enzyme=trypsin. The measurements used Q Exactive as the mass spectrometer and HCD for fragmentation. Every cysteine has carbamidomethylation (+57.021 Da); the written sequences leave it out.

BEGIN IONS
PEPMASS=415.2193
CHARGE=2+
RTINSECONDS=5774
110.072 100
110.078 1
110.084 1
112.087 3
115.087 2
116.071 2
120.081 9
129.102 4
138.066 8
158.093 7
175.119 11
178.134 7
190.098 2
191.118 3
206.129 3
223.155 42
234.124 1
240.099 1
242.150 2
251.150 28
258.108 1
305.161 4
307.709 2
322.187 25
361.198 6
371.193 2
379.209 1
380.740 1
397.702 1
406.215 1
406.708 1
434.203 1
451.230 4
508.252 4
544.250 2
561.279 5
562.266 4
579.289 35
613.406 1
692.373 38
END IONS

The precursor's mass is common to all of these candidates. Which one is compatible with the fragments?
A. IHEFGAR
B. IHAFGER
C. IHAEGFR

It's C: IHAEGFR. Ion matches (b and y): 3 for A, 5 for B and 7 for C.

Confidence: 85%
Alternative assignments: HIAEGFR, probability 10%
Peak annotations for the first candidate: 110.072 (immonium H), 112.087 (immonium R-NH3), 120.081 (immonium F), 158.093 (y1-NH3), 175.119 (y1), 223.155 (a2), 240.099 (internal AEG-H2O), 251.150 (b2), 258.108 (internal AEG), 305.161 (y2-NH3), 322.187 (b3), 361.198 (y3-H2O), 379.209 (y3), 406.215 (precursor-H2O²⁺), 406.708 (precursor-NH3²⁺), 451.230 (b4), 508.252 (b5), 561.279 (y5-H2O), 562.266 (y5-NH3), 579.289 (y5)